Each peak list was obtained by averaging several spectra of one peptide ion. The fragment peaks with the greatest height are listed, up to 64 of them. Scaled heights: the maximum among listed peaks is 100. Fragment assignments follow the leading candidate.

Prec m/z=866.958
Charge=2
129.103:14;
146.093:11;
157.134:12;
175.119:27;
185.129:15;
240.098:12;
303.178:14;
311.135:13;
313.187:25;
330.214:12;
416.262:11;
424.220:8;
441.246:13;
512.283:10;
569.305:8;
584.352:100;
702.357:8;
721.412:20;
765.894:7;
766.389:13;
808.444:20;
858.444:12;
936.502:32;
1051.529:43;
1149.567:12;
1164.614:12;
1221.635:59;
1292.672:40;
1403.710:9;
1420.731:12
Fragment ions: 175.119 is y1 +R | 303.178 is y2 +Q | 416.262 is y3 +L | 584.352 is y5 +PA | 721.412 is y6 +H | 808.444 is y7 +S | 936.502 is y8 +Q | 1051.529 is y9 +D | 1164.614 is y10 +I | 1221.635 is y11 +G | 1292.672 is y12 +A | 1420.731 is y13 +Q | 185.129 is b2 +LA | 313.187 is b3 +Q | 441.246 is b4 +Q | 512.283 is b5 +A | 569.305 is b6 +G | 1149.567 is b11 | 1403.710 is y13-NH3 | 702.357 is y13-NH3++ | 765.894 is y14-H2O++ | 766.389 is y14-NH3++ | 424.220 is b4-NH3 | 157.134 is a2 | 858.444 is p-NH3++
Proposed peptides:
- LAQQAGIDQSHPALQR, 99%
Bond coverage: 13 of 15; Species: Escherichia coli; Residues the ladder does not order: L1-A2, P12-A13

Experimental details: Sample from Escherichia coli. Acquired with HCD fragmentation.